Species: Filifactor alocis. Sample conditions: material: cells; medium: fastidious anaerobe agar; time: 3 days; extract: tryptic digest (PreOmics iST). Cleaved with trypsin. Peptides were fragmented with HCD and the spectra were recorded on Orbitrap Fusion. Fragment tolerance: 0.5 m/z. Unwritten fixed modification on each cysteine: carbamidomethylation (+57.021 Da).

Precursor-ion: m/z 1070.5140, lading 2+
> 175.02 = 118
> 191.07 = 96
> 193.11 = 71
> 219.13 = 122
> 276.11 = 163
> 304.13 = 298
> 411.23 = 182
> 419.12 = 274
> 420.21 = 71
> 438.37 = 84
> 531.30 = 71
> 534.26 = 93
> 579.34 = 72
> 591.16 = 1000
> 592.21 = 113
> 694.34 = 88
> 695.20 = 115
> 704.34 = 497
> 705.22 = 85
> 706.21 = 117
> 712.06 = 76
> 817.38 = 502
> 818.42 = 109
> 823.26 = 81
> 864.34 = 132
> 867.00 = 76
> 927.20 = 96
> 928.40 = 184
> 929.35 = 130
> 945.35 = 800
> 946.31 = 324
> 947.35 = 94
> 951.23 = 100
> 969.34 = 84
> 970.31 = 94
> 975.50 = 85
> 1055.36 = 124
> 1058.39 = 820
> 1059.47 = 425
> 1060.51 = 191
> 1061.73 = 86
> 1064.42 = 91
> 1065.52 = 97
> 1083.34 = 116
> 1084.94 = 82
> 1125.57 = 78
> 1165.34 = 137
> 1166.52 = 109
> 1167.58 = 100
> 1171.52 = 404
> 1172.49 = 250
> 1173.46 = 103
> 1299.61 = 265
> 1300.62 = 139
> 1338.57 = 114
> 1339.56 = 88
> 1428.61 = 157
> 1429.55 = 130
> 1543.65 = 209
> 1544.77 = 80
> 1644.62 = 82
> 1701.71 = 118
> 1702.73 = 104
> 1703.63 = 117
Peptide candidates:
  AFGYGTDEQIIQLLGDDER (confidence 99%)
Calculated monoisotopic mass: 2139.0120 Da
Bonds covered: 17 of 18
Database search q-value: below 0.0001
Neutral mass: 2139.013 Da
Peak assignments:
175.02: y_1
191.07: a_2
219.13: b_2
276.11: b_3
304.13: y_2
411.23: a_4
419.12: y_3
420.21: y_3 M+1
534.26: y_4
579.34: b_6-18
591.16: y_5
592.21: y_5 M+1
694.34: b_7-18
695.20: b_7-17
704.34: y_6
705.22: y_6 M+1
712.06: b_7
817.38: y_7
818.42: y_7 M+1
823.26: b_8-18
928.40: y_8-17
929.35: y_8-17 M+1
945.35: y_8
946.31: y_8 M+1
951.23: b_9-18
969.34: b_9
1058.39: y_9
1059.47: y_9 M+1
1064.42: b_10-18
1171.52: y_10
1172.49: y_10 M+1
1299.61: y_11
1300.62: y_11 M+1
1428.61: y_12
1429.55: y_12 M+1
1543.65: y_13
1544.77: y_13 M+1
1644.62: y_14
1701.71: y_15
1702.73: y_15 M+1